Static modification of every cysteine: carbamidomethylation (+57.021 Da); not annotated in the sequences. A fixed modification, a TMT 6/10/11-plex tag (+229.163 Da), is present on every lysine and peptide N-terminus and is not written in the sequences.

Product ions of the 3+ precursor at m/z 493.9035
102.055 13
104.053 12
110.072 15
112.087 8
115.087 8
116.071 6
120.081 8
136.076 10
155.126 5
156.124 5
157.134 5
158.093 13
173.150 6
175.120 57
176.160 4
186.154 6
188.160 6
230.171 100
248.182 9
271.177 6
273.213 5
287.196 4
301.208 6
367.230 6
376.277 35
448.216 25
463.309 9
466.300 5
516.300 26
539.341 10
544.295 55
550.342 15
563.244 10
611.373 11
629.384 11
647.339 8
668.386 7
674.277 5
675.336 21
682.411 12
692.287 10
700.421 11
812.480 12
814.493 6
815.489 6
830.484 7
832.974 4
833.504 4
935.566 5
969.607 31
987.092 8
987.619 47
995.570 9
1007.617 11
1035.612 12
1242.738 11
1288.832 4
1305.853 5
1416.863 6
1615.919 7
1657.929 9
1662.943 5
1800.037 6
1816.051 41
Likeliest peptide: GAGEMLEDGSER
Certainty: 99%
Chemical formula: C56[13C]4H99N16[15N]O24S | Error: +0.8 ppm | Bonds covered: 7 of 11 | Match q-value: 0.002 | From protein: Anaphase-promoting complex subunit 16 (ANAPC16, Q96DE5) | Species: Homo sapiens | Order not fixed by the main ion series: A2-E4, G9-E11
Peak identities: tag ion at 230.171; y1 at 175.120; b4 at 544.295; a4 at 516.300; y4 at 448.216; b5 at 675.336; imm E at 102.055; y1-NH3 at 158.093; imm M at 104.053; y6 at 692.287; y5 at 563.244; imm R-NH3 at 112.087; a5 at 647.339; y6-H2O at 674.277; b1 at 287.196

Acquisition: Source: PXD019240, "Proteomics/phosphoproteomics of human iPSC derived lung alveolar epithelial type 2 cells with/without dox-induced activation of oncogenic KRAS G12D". The sample originates from Homo sapiens. The sample was digested using trypsin. Instrument | Q Exactive HF-X. Where isotope peaks gave a fragment's charge, it was converted to its singly charged m/z.